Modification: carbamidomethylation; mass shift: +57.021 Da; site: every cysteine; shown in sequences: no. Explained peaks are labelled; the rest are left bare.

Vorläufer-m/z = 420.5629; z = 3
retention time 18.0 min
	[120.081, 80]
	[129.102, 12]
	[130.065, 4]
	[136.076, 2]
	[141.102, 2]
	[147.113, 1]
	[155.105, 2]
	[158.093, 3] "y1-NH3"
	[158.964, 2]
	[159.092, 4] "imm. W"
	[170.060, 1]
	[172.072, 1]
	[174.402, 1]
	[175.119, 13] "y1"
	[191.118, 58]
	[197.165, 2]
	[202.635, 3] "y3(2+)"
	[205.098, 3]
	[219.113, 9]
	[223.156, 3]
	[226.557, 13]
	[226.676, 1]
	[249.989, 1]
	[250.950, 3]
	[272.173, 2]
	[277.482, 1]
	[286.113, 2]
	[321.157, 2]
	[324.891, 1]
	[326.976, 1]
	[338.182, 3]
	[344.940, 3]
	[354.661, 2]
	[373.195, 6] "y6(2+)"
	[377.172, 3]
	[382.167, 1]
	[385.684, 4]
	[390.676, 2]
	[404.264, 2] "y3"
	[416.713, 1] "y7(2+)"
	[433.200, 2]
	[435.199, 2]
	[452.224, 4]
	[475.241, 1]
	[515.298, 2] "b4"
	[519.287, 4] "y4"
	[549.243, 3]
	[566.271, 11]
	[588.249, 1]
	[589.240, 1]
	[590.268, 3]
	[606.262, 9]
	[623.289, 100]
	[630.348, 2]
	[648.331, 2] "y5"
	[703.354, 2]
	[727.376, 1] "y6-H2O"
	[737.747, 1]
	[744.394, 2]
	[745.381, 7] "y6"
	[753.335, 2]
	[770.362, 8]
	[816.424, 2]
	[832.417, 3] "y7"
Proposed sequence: KIWSPEDTKR (0.90)
Modifications: none; Bonds covered: 6 of 9; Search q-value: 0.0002; Protein match: Uncharacterized protein (FOMPIDRAFT_1126211, S8FAD6); Protein positions: 280-289; Measured neutral mass: 1258.667 Da
Looks chimeric with: AFGNNYR [z=2] - b2 = 219.11, y2 = 338.18, y3 = 452.22, y4 = 566.27, y5 = 623.29, y6 = 770.36

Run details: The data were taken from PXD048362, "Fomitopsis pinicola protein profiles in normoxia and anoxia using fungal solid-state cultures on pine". Sample from Fomitopsis pinicola. Protein digestion was performed with trypsin. MS used: Orbitrap Exploris 480.